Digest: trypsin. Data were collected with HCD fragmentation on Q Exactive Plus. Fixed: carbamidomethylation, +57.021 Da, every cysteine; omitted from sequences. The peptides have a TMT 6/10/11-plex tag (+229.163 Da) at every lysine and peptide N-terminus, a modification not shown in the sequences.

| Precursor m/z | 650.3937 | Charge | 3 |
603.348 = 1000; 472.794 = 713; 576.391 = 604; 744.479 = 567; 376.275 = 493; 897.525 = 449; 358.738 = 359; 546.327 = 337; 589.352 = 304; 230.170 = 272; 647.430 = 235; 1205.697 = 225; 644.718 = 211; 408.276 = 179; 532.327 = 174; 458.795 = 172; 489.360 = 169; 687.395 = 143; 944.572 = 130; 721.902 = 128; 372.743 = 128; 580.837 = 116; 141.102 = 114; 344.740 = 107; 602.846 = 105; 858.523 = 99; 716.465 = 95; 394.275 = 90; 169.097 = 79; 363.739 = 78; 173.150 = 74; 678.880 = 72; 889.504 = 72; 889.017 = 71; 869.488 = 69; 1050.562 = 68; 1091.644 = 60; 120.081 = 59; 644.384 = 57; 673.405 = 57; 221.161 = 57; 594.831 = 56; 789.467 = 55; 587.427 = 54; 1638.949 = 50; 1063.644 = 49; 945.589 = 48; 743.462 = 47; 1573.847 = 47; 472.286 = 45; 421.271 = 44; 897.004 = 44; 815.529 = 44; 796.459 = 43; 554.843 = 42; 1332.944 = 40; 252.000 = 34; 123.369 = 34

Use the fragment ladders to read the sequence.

The precursor at m/z 650.3937, charge 3+, has a neutral mass of 1948.159 Da.

y fragments, read from the C-terminus, starting with one water and one proton (19.018):
y1 376.275: +357.257 = K(+229.16)
y2 489.360: +113.085 = L/I
y3 576.391: +87.031 = S
y4 647.430: +71.039 = A
y5 744.479: +97.049 = P
y6 858.523: +114.044 = N
MH+ - last y ion: 1090.64 = a stretch that the mass alone does not identify

b ions, from the N-terminus, starting at a proton (1.007):
b1 587.427: +586.420 = K(+229.16) with the terminal +229.16
b2 716.465: +129.038 = E
b3 815.529: +99.064 = V
b4 944.572: +129.043 = E
b5 1091.644: +147.072 = F
b6 1205.697: +114.053 = N

The peptide KEVEFNPASIK is the match, with a theoretical mass of 1948.160 Da. The ladders do not distinguish L from I.

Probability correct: 0.99
Explained peaks: [(120.08, "imm F"), (141.10, "int(PA-CO)"), (169.10, "int(PA)"), (230.17, "cleaved tag"), (358.74, "b2++"), (363.74, "y5-H2O++"), (372.74, "y5++"), (376.28, "y1"), (408.28, "b3++"), (472.79, "b4++"), (489.36, "y2"), (546.33, "b5++"), (576.39, "y3"), (587.43, "b1"), (594.83, "b6-NH3++"), (603.35, "b6++"), (644.38, "p-H2O+++"), (644.72, "p-NH3+++"), (647.43, "y4"), (678.88, "b8-NH3++"), (687.40, "b8++"), (716.47, "b2"), (721.90, "b9-H2O++"), (744.48, "y5"), (815.53, "b3"), (858.52, "y6"), (944.57, "b4"), (1091.64, "b5"), (1205.70, "b6")]